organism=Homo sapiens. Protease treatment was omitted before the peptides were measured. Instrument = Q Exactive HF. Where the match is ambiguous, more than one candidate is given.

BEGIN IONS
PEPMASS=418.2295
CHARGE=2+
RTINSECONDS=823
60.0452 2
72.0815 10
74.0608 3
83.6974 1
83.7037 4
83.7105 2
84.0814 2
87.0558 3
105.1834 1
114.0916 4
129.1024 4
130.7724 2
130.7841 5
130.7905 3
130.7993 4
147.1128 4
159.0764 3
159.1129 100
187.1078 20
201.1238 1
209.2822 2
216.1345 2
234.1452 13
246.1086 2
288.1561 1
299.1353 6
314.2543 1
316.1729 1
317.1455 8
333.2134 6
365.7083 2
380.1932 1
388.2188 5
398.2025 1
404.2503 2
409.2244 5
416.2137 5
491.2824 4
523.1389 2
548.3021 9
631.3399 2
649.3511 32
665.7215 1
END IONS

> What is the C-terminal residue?
Lysine (K).

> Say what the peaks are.
147.1128 -> y1 +K, 234.1452 -> y2 +S, 333.2134 -> y3 +V, 404.2503 -> y4 +A, 491.2824 -> y5 +S, 548.3021 -> y6 +G, 649.3511 -> y7 +T, 187.1078 -> b2 +SV, 288.1561 -> b3 +T, 129.1024 -> y1-H2O, 216.1345 -> y2-H2O, 631.3399 -> y7-H2O, 316.1729 -> y7-H2O²⁺, 365.7083 -> y8-H2O²⁺, 60.0452 -> a1, 159.1129 -> a2, 409.2244 -> prec-H2O²⁺, 159.0764 -> internal TG, 201.1238 -> internal VT, 246.1086 -> internal TGS, 317.1455 -> internal TGSA, 72.0815 -> imm V, 74.0608 -> imm T, 84.0814 -> imm K-NH3

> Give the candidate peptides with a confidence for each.
SVTGSAVSK (near certain, 99%)